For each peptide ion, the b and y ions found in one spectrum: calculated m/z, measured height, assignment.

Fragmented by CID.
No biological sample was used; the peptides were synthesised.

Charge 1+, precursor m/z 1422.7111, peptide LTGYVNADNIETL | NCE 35
589.319	3	y5
648.335	7	b6
704.346	3	y6
719.372	7	b7
775.383	4	y7
834.399	26	b8
889.426	22	y8
948.442	19	b9
988.495	5	y9
1061.526	100	b10
1151.558	2	y10
1190.569	60	b11
1208.579	14	y11
1291.616	51	b12
1309.627	2	y12

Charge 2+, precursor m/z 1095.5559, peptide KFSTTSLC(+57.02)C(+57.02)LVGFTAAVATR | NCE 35
347.204	5	y3
446.272	5	y4
496.780	1	y10++
517.309	9	y5
565.298	4	b5
588.346	11	y6
599.783	2	b10++
633.337	1	y12++
649.318	2	b11++
652.330	3	b6
677.828	3	b12++
689.394	23	y7
713.352	3	y13++
751.363	4	b13++
765.414	11	b7
769.895	3	y14++
801.886	2	b14++
813.411	2	y15++
836.462	17	y8
837.405	7	b15++
893.484	100	y9
914.458	3	y17++
922.458	7	b17++
925.445	15	b8
957.976	6	y18++
992.552	45	y10
1008.500	6	b19++
1031.508	32	y19++
1085.475	6	b9
1105.636	14	y11
1198.559	18	b10
1265.667	27	y12
1297.628	33	b11
1354.649	8	b12
1425.698	53	y13
1501.718	15	b13
1538.782	18	y14
1602.766	4	b14
1625.814	23	y15
1673.803	6	b15
1726.861	11	y16
1744.840	5	b16
1827.909	6	y17
1843.908	10	b17
1914.941	10	y18

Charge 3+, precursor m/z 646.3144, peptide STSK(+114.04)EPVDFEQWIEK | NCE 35
189.087	4	b2
259.632	2	b4++
276.155	13	y2
288.163	1	y4++
352.192	3	y5++
372.680	5	b6++
389.239	11	y3
416.714	3	y6++
422.214	12	b7++
479.727	9	b8++
490.248	36	y7++
518.257	7	b4
547.761	31	y8++
553.262	17	b9++
575.319	25	y4
597.295	4	y9++
617.783	27	b10++
681.812	8	b11++
703.377	39	y5
710.343	18	y11++
744.352	2	b6
774.852	13	b12++
831.412	40	y12++
832.420	41	y6
843.421	18	b7
874.928	100	y13++
895.915	23	b14++
925.452	2	y14++
958.448	11	b8
979.488	20	y7
1094.515	41	y8
1105.516	2	b9
1193.584	1	y9
1234.559	2	b10
1290.636	2	y10

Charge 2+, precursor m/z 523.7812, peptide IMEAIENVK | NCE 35
245.132	27	b2
246.181	4	y2
360.224	6	y3
374.174	11	b3
445.212	11	b4
467.239	8	y8++
489.267	21	y4
558.296	8	b5
602.351	18	y5
673.388	26	y6
687.338	4	b6
801.381	2	b7
802.430	100	y7
900.450	3	b8
933.471	6	y8

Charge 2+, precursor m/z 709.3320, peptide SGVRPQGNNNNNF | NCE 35
280.129	6	y2
313.174	1	b6++
341.685	1	b7++
394.172	4	y3
400.230	55	b4
455.728	1	b9++
497.283	4	b5
508.215	6	y4
512.750	4	b10++
569.771	20	b11++
587.771	24	y10++
622.258	13	y5
625.342	41	b6
626.792	100	b12++
637.305	4	y11++
665.816	4	y12++
682.363	10	b7
736.301	3	y6
793.322	17	y7
796.406	18	b8
910.449	14	b9
1018.434	52	y9
1024.492	21	b10
1138.535	25	b11
1174.535	6	y10

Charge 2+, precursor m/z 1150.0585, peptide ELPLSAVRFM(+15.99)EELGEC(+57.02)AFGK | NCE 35
351.203	10	y3
422.240	10	y4
582.270	30	y5
768.334	40	y7
866.509	20	b8
881.419	30	y8
923.927	20	y16++
1010.461	40	y9
1013.578	20	b9
1028.995	100	y18++
1048.495	10	b18++
1077.006	20	b19++
1085.537	70	y19++
1289.656	30	b11
1418.698	30	b12
1531.782	40	b13
1589.709	20	y13
1717.847	30	b15
1948.914	10	b17

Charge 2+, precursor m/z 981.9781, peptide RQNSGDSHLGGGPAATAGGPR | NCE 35
457.252	1	y5
486.242	1	b4
543.263	2	b5
558.299	1	y6
583.768	2	b12++
658.290	74	b6
703.332	1	b15++
745.322	3	b7
753.856	1	b16++
789.374	2	b17++
797.426	4	y9
846.396	1	b19++
854.448	4	y10
882.381	4	b8
894.922	3	b20++
903.927	2	y20++
911.469	3	y11
968.491	7	y12
995.465	4	b9
1052.487	3	b10
1081.575	5	y13
1109.508	2	b11
1166.530	3	b12
1218.634	3	y14
1305.666	100	y15
1334.620	1	b14
1405.657	1	b15
1420.693	1	y16
1477.714	2	y17
1634.763	1	b18
1678.789	2	y19

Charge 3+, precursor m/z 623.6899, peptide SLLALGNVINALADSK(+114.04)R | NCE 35
201.123	8	b2
314.207	12	b3
345.680	1	y5++
385.245	14	b4
417.257	1	y2
494.762	3	y8++
498.329	21	b5
504.289	6	y3
551.304	9	y9++
555.350	3	b6
600.838	2	y10++
657.860	16	y11++
669.393	1	b7
686.371	97	y12++
690.353	8	y5
742.913	77	y13++
768.461	2	b8
778.431	100	y14++
803.437	2	y6
834.973	52	y15++
874.474	1	y7
988.517	2	y8
1066.625	2	b11

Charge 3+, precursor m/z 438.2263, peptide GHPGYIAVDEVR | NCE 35
175.119	1	y1
259.632	3	y4++
274.187	4	y2
309.166	31	y5++
313.158	14	b6++
344.685	21	y6++
349.162	61	b4
398.211	100	b8++
401.227	1	y7++
403.230	8	y3
455.725	10	b9++
512.225	4	b5
518.257	69	y4
520.246	9	b10++
559.796	2	y10++
569.780	4	b11++
617.325	34	y5
625.309	15	b6
688.362	12	y6
696.346	24	b7
795.415	2	b8

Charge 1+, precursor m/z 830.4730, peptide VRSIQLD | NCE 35
256.177	5	b2
343.209	6	b3
375.187	3	y3
456.293	6	b4
584.352	32	b5
697.436	100	b6
731.405	4	y6

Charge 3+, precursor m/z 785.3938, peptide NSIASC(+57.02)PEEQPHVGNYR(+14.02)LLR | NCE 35
315.166	7	b3
386.203	3	b4
453.269	2	y7++
502.804	1	y8++
619.859	8	y10++
633.266	3	b6
675.791	1	b12++
683.889	3	y11++
748.410	4	y12++
753.836	5	b14++
812.931	1	y13++
861.458	72	y14++
941.473	29	y15++
984.989	63	y16++
988.404	1	b9
1020.508	100	y17++
1077.050	15	y18++
1090.531	1	b19++

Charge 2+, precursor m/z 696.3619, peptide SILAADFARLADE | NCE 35
314.207	4	b3
334.124	17	y3
385.245	4	b4
411.211	1	y7++
456.282	2	b5
473.261	1	b9++
529.803	8	b10++
565.322	4	b11++
571.309	2	b6
596.304	13	y11++
603.310	22	y5
622.835	5	b12++
652.846	76	y12++
674.347	100	y6
718.377	5	b7
1007.479	8	y9
1058.599	61	b10
1078.516	8	y10
1191.600	4	y11
1244.663	1	b12

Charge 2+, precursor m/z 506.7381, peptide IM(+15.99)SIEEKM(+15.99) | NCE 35
166.053	4	y1
261.127	21	b2
294.148	7	y2
333.162	1	y5++
348.159	8	b3
376.678	1	y6++
423.191	15	y3
424.215	2	b7++
450.196	14	y7++
461.243	6	b4
552.233	16	y4
590.285	9	b5
665.317	12	y5
719.328	5	b6
752.349	100	y6
847.423	12	b7
899.385	5	y7

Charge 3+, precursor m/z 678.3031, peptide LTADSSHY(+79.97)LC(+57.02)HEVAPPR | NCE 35
215.139	7	b2
272.172	3	y2
369.224	37	y3
401.203	6	b4
403.219	21	y7++
440.262	100	y4
478.181	2	b8++
483.235	5	y8++
488.235	3	b5
534.724	3	b9++
539.330	90	y5
539.777	16	y9++
575.267	13	b6
614.739	9	b10++
661.292	25	y10++
668.373	78	y6
683.268	8	b11++
712.326	6	b7
729.821	20	y11++
747.790	56	b12++
773.337	24	y12++
797.324	45	b13++
805.432	11	y7
816.853	61	y13++
832.842	26	b14++
874.367	35	y14++
881.369	5	b15++
909.885	94	y15++
929.895	2	b16++
955.356	5	b8
960.409	19	y16++
965.462	20	y8
1068.440	12	b9
1078.546	3	y9
1228.470	14	b10
1365.529	2	b11